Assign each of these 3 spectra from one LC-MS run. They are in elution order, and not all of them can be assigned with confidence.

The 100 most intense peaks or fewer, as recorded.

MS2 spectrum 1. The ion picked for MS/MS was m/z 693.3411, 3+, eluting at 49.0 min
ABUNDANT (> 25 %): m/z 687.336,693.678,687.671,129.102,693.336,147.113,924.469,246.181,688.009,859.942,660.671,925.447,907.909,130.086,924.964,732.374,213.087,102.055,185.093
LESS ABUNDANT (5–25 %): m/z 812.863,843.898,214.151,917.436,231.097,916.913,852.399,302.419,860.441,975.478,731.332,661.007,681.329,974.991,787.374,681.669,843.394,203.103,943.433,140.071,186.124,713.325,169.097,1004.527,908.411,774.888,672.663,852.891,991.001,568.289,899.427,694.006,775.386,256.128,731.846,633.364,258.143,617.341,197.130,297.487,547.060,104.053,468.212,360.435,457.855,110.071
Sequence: ETEGLRQEMSK[Carbamidomethyl]DLEEVK 70%
Observed mass: 2077.001 Da
Fragment ions: 102.055 = a1, 104.053 = Imm-M, 129.102 = y1-H2O, 130.086 = y1-NH3, 147.113 = y1, 203.103 = a2, 213.087 = b2-H2O, 231.097 = b2, 246.181 = y2, 568.289 = y9++, 617.341 = y5, 687.336 = p-H2O+++, 687.671 = p-H2O+++ 13C, 688.009 = p-H2O+++ 13C2, 693.336 = p+++, 731.332 = b12++, 732.374 = y6, 774.888 = y12++, 775.386 = y12++ 13C, 843.394 = b14-H2O++, 843.898 = b14-NH3++, 852.399 = b14++, 859.942 = y14++, 860.441 = y14++ 13C, 907.909 = b15-H2O++, 908.411 = b15-H2O++ 13C, 916.913 = b15++, 924.469 = y15++, 924.964 = y15++ 13C, 925.447 = b8-H2O, 943.433 = b8, 974.991 = y16++, 1004.527 = y8

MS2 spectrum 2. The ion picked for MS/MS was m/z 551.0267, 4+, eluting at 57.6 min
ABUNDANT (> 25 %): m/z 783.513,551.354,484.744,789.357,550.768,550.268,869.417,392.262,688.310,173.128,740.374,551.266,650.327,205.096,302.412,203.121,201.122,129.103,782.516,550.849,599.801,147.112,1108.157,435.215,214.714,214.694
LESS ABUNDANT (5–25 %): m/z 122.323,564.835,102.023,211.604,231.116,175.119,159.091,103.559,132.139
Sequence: MRPSTDTITVMVENSH[Carbamidomethyl]GLR 35%
Observed mass: 2200.078 Da
Fragment ions: 175.119 = y1, 435.215 = y7++, 484.744 = y8++, 599.801 = y10++, 650.327 = y11++, 688.310 = b6, 740.374 = y6, 789.357 = b7, 869.417 = y7

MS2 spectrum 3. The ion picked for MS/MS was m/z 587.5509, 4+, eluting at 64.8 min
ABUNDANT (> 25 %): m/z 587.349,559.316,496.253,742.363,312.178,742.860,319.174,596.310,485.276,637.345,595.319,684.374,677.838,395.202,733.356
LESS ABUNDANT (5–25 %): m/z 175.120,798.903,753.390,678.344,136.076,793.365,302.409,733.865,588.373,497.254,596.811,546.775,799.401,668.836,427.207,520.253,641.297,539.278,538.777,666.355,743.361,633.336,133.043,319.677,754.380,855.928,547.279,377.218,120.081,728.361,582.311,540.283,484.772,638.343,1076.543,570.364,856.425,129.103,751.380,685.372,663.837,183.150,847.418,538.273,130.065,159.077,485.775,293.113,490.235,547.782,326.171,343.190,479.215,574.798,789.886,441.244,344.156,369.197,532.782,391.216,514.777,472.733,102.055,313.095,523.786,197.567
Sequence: EGAIH[Carbamidomethyl]REELVYELNPLDHR 45%; or E[Carbamidomethyl]GAIHREELVYELNPLDHR 10%; or EGAIHREE[Carbamidomethyl]LVYELNPLDHR 5%; or EGAIHRE[Carbamidomethyl]ELVYELNPLDHR 5%
Observed mass: 2346.174 Da
Fragment ions, taking the likeliest candidate: 102.055 = a1, 136.076 = Imm-Y, 159.077 = a2, 175.120 = y1, 293.113 = int(YE), 312.178 = y2, 319.174 = y5++, 319.677 = y5++ 13C, 326.171 = int(PLD), 427.207 = y3, 490.235 = b8++, 546.775 = b9++, 547.279 = b9++ 13C, 547.782 = b9++ 13C2, 596.310 = b10++, 596.811 = b10++ 13C, 637.345 = y5, 638.343 = y5 13C, 668.836 = b11-H2O++, 677.838 = b11++, 678.344 = b11++ 13C, 733.356 = b12-H2O++, 742.363 = b12++, 742.860 = b12++ 13C, 743.361 = b12++ 13C2, 751.380 = y6, 798.903 = b13++, 799.401 = b13++ 13C, 847.418 = b14-NH3++, 855.928 = b14++, 856.425 = b14++ 13C

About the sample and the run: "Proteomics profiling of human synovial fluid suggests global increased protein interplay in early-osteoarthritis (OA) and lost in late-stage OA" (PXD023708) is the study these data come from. organism=Homo sapiens. Hyaluronidase treatment, MARS Hu7 depletion, reduction/alkylation, ethanol precipitation, trypsin digestion, 30 kDa filter and C18 cleanup, iRT spike-in; EASY-nLC 1000 nano C18 125 min gradient on Q Exactive HF-X, DIA and DDA. Sample details: material: synovial fluid; clinical group: knee osteoarthritis. The digest was prepared with trypsin. Acquired on Q Exactive HF-X with HCD.